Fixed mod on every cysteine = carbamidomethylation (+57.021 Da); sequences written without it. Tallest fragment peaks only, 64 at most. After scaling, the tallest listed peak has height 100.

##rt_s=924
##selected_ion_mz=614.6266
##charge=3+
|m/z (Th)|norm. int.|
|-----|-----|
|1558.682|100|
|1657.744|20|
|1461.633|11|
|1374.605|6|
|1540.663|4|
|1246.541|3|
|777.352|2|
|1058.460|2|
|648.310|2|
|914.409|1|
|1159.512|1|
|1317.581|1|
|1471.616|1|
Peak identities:
mz,ion
648.31,y5
777.35,y6
914.41,y7
1058.46,y9
1159.51,y10
1246.54,y11
1317.58,y12
1374.61,y13
1461.63,y14
1540.66,y15-18
1558.68,y15
1657.74,y16
Matches:
1. AIVPSGASTGSHEACELR: near certain
Modified residues: only the fixed ones | Molecular formula: C75H124N24O28S | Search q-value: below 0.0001

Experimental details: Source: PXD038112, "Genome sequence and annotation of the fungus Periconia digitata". In terms of species, the sample is from Periconia digitata. The sample: strain: Y3 (CNCM I-4278); material: mycelium. Digestion of the proteins employed trypsin. Acquired on timsTOF Pro.